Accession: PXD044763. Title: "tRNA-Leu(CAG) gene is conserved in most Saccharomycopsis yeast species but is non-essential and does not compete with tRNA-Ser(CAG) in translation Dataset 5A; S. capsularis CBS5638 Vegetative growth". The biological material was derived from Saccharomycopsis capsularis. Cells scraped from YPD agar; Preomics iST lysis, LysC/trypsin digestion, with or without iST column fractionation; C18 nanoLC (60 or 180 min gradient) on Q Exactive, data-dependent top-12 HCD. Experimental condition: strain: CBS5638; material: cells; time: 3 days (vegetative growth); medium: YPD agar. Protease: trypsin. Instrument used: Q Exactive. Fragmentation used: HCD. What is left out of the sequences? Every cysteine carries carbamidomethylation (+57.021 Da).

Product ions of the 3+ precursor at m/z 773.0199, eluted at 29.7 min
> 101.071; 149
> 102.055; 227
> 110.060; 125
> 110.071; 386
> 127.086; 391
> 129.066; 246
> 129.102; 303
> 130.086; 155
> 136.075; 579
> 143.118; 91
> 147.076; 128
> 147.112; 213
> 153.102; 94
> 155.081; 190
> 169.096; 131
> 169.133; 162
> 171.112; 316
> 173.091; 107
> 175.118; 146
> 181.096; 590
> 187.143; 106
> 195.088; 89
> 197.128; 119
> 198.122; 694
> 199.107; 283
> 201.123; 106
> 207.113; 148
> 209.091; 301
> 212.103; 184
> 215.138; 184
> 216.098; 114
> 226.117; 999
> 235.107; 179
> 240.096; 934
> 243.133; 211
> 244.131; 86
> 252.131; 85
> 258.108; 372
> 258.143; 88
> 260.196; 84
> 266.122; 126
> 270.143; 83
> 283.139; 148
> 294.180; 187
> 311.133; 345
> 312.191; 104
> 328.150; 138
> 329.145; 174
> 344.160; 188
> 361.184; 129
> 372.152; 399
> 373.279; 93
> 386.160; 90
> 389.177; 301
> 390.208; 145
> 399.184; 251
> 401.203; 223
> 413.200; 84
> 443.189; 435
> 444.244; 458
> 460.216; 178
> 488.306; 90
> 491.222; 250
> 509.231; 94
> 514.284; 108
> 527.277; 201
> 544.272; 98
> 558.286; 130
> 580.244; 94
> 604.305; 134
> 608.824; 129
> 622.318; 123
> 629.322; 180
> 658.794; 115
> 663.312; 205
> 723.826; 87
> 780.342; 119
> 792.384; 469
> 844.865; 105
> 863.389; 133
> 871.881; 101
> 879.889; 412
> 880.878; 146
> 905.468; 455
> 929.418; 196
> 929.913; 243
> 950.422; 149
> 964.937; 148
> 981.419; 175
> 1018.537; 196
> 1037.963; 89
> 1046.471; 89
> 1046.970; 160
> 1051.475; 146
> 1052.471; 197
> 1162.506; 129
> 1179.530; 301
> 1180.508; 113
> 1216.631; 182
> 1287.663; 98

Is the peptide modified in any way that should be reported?
Yes. Modification(s): an acetaldehyde adduct on the N-terminus.

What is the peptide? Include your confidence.
[Delta:H(2)C(2)]-QAYAVAENAGHQTSAESWGTGR
Chance of being right: 85%

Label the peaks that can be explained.
imm Q 101.07; imm E 102.06; imm H 110.07; a1 127.09; imm Y 136.08; b1 155.08; y1 175.12; a2 198.12; b2-NH3 209.09; int(GTG) 216.10; b2 226.12; int(AGH) 266.12; a3 361.18; b3-NH3 372.15; b3 389.18; y4 390.21; b4-NH3 443.19; b4 460.22; y5-H2O 558.29; y12++ 658.79; y6 663.31; y8 863.39; y17++ 879.89; y18++ 929.42; y18++ isotope 929.91; y9 950.42; y19++ 964.94; y20-NH3++ 1037.96; y20++ 1046.47; y20++ isotope 1046.97; y10 1051.48; y11-NH3 1162.51; y11 1179.53

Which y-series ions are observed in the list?
y1, y4, y6, y8, y9, y10, y11, y12, y17, y18, y19 and y20.

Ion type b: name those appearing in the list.
b1, b2, b3 and b4.

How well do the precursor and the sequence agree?
Theoretical m/z 773.0246; mass error -6.1 ppm.

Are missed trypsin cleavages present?
Zero.